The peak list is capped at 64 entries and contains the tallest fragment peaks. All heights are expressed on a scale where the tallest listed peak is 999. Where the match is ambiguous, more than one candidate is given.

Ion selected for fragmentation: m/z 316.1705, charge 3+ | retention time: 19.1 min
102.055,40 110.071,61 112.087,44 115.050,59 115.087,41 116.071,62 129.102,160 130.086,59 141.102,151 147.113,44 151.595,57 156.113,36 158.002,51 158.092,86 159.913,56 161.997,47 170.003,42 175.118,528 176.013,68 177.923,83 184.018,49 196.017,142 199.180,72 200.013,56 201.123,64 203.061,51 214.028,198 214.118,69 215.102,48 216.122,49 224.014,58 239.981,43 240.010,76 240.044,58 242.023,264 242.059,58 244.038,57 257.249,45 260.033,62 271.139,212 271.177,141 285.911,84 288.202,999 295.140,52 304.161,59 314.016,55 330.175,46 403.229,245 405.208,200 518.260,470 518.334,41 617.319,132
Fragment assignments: 175.12: y1 +R, 288.20: y2 +L, 403.23: y3 +D, 518.26: y4 +D, 617.32: y5 +V, 330.18: b2 +SK(gg), 158.09: y1-NH3, 271.18: y2-NH3, 215.10: internal VD, 112.09: immonium R-NH3
Proposed peptide: SK(gg)VDDLR (very high, 99%)
Calculated mass: 945.4880 Da
Error: +1.8 ppm
Matched intensity: 45%
Cleavages seen: 5 of 6
From protein: 26S proteasome regulatory subunit 4 (Psmc1, P62192)
Protein positions: 97-103
Taxon: Mus musculus
Neutral mass: 945.490 Da

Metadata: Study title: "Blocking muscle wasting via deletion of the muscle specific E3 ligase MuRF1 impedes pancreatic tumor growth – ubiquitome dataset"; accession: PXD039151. Sample species: Mus musculus. The study asks whether the muscle-specific E3 ubiquitin ligase MuRF1 is required for muscle wasting caused by pancreatic cancer. Wild-type and MuRF1 knockout mice received orthotopic KPC pancreatic tumor cells or saline (sham), and tibialis anterior muscles were collected over tumor progression. This dataset covers the ubiquitinome, measured on pooled muscle samples per group. Experimental condition: material: tibialis anterior muscle (pooled); extract: diGly (K-ε-GG) ubiquitin remnant peptide enrichment. Proteolysis was carried out with trypsin. Instrument: Orbitrap Fusion Lumos, HCD.